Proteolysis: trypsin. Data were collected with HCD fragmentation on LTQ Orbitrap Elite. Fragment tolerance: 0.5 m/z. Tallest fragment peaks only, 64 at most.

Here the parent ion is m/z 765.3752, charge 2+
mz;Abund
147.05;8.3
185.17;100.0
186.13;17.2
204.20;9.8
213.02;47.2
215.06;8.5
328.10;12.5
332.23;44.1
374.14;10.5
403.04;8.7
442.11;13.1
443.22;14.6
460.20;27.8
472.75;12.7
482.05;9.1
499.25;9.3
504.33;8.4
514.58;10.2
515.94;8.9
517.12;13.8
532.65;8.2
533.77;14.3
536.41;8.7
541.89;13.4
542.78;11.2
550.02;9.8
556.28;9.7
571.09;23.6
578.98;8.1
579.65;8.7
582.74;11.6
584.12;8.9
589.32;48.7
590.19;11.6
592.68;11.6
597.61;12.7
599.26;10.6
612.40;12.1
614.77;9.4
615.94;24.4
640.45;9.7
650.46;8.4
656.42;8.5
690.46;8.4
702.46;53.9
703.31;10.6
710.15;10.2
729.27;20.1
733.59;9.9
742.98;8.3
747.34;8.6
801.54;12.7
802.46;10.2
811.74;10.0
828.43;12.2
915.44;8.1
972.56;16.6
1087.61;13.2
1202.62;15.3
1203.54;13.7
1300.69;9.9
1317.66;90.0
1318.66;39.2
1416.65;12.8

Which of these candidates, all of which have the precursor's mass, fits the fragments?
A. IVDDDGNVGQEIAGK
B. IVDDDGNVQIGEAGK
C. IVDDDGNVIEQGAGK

Best fit: C
Series b and y, matched ions: 17 for A, 16 for B and 19 for C.

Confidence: very high
Ions assigned:
m/z 147.05: y1
m/z 185.17: a2
m/z 204.20: y2
m/z 213.02: b2
m/z 328.10: b3
m/z 332.23: y4
m/z 443.22: b4
m/z 460.20: y5
m/z 589.32: y6
m/z 590.19: y6 M+1
m/z 702.46: y7
m/z 703.31: y7 M+1
m/z 729.27: b7
m/z 801.54: y8
m/z 828.43: b8
m/z 915.44: y9
m/z 972.56: y10
m/z 1087.61: y11
m/z 1202.62: y12
m/z 1203.54: y12 M+1
m/z 1317.66: y13
m/z 1318.66: y13 M+1
m/z 1416.65: y14